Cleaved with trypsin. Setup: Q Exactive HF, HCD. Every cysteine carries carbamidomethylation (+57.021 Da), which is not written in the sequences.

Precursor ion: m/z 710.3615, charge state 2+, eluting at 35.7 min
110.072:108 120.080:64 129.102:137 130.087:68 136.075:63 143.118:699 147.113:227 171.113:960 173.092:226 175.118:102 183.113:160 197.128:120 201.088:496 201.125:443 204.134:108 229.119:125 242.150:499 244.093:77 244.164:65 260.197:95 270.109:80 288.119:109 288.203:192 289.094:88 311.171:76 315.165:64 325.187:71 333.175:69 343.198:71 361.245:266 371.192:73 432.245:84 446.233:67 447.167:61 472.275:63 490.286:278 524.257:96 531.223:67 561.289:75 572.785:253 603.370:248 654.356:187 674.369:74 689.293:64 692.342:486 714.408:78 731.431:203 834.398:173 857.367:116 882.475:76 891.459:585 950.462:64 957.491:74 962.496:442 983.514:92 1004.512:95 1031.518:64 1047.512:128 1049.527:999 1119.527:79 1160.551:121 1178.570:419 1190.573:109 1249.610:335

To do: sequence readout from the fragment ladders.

The neutral mass is 1418.708 Da for the 2+ precursor at m/z 710.3615.

For the y series, read from the C-terminus and start from water plus a proton (19.018):
y1 147.113: +128.095 = K
y2 260.197: +113.084 = L/I
y3 361.245: +101.048 = T
y4 490.286: +129.041 = E
y5 603.370: +113.084 = L/I
y6 731.431: +128.061 = Q
y7 891.459: +160.028 = C(+57.02)
y8 962.496: +71.037 = A
y9 1049.527: +87.031 = S
y10 1178.570: +129.043 = E
y11 1249.610: +71.040 = A
From the end of the y ladder to the whole peptide (MH+): 170.11 = a mass that would fit A + V, or G + L/I

Reading from the N-terminal end, the b series starts at a proton (1.007):
b2 171.113: +170.106 = a mass that would fit A + V, or G + L/I
b3 242.150: +71.037 = A
b4 371.192: +129.042 = E
b(n) 689.293: +318.101 = an unresolved gap

Together the steps give (170.106 Da)AESACQLETLK, with each open stretch written as its mass. I and L are not distinguished.

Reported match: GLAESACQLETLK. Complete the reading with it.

170.106 Da is GL, whose residues add up to 170.106.
Total: 1418.708 Da calculated, 1418.708 Da from the precursor.

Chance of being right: 99%
Peak assignments: 129.102 y1-H2O+ | 130.087 y1-NH3+ | 143.118 a2+ | 147.113 y1+ | 171.113 b2+ | 173.092 int(AE-CO) | 201.088 int(AE) | 242.150 b3+ | 260.197 y2+ | 270.109 int(AES-H2O) | 288.119 int(AES) | 289.094 int(CQ) | 343.198 a4+ | 361.245 y3+ | 371.192 b4+ | 446.233 y7++ | 447.167 int(SACQ) | 472.275 y4-H2O+ | 490.286 y4+ | 531.223 int(CQLE) | 603.370 y5+ | 689.293 b7+ | 714.408 y6-NH3+ | 731.431 y6+ | 891.459 y7+ | 962.496 y8+ | 1031.518 y9-H2O+ | 1049.527 y9+ | 1160.551 y10-H2O+ | 1178.570 y10+ | 1249.610 y11+